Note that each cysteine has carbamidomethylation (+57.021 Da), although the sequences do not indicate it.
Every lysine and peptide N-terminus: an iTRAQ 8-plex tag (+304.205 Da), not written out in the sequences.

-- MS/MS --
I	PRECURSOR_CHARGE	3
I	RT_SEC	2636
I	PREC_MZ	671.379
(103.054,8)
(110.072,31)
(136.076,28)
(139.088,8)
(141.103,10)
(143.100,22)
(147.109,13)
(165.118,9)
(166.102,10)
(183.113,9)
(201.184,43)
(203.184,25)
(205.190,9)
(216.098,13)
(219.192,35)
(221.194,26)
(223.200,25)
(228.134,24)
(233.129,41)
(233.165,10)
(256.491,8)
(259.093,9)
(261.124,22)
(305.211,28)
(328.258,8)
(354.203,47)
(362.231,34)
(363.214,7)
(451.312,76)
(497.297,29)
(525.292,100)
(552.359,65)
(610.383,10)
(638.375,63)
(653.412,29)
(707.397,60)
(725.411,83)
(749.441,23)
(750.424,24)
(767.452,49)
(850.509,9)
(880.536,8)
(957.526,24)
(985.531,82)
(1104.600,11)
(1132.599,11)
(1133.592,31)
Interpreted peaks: y1 +K (451.312); y2 +T (552.359); y3 +T (653.412); y4 +N (767.452); y5 +I (880.536); b1 +G (362.231); b2 +Y (525.292); b3 +I (638.375); b4 +S (725.411); b6 +PY (985.531); b7 +F (1132.599); y4-18 (749.441); y4-17 (750.424); b4-18 (707.397); a2 (497.297); a3 (610.383); a6 (957.526); a7 (1104.600); int(NT) (216.098); int(IN) (228.134); int(PY-28) (233.129); int(PY) (261.124); Y immonium (136.076); tag ion (305.211)
Assignment: GYISPYFINTTK
Certainty: near certain, 99%
Modified residues: only the fixed ones
Molecular formula: C81[13C]14H146N20[15N]2O25
Calculated monoisotopic mass: 2011.1240 Da
Backbone bonds with an ion: 10 of 11
Protein: 60 kDa heat shock protein, mitochondrial (hsp60, E7D7N6)
Position in protein: 222-233
Observed mass: 2011.115 Da

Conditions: Proteolysis: trypsin. MS/MS acquired on Q Exactive.